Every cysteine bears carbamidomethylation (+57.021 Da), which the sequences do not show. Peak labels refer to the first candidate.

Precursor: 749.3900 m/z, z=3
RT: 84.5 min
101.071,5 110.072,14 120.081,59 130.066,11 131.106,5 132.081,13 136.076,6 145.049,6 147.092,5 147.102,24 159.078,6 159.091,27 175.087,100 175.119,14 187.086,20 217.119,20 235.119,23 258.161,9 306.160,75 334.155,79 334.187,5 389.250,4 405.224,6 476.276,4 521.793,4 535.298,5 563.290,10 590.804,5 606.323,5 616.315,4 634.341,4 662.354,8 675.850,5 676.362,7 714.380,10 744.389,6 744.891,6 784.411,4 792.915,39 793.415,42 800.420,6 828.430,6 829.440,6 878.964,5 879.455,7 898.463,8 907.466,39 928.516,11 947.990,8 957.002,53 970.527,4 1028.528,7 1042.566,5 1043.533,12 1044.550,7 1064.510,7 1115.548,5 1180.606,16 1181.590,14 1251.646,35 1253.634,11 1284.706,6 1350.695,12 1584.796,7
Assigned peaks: 175.119 y1 +R, 389.250 y3 +TL, 476.276 y4 +S, 714.380 y6 +TH, 928.516 y8 +TI, 1043.533 y9 +D, 1180.606 y10 +H, 590.804 y10++, 1251.646 y11 +A, 1350.695 y12 +V, 675.850 y12++, 744.389 y13++ +H, 1584.796 y14 +P, 792.915 y14++, 828.430 y15++ +A, 878.964 y16++ +T, 907.466 y17++ +G, 957.002 y18++ +V, 334.155 b2 +FW, 784.411 y14-NH3++, 898.463 y17-H2O++, 947.990 y18-H2O++, 306.160 a2, 405.224 a3, 235.119 internal PH, 334.187 internal PHV, 110.072 H immonium, 120.081 F immonium, 159.091 W immonium, 744.891 y13++ isotope, 793.415 y14++ isotope
Best hit: FWVGTAPHVAHDTITHSTLR (confidence 99%)
PTMs: none
Precursor mass error: +4.0 ppm
Bonds covered: 15 of 19
Protein match: Uncharacterized protein (CHLRE_01g015850v5, A8HPK6)
Protein's organism: Chlamydomonas reinhardtii
Neutral mass: 2245.148 Da
Order not shown by the fragments: F1-W2, T13-I14, T15-H16, T18-L19

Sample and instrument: Sampled organism(s): Chlamydomonas reinhardtii. The sample: strain: 21gr (CC-1690, mt+); genotype: wild type; material: cilia. Digestion: trypsin. Acquisition: HCD on Q Exactive HF.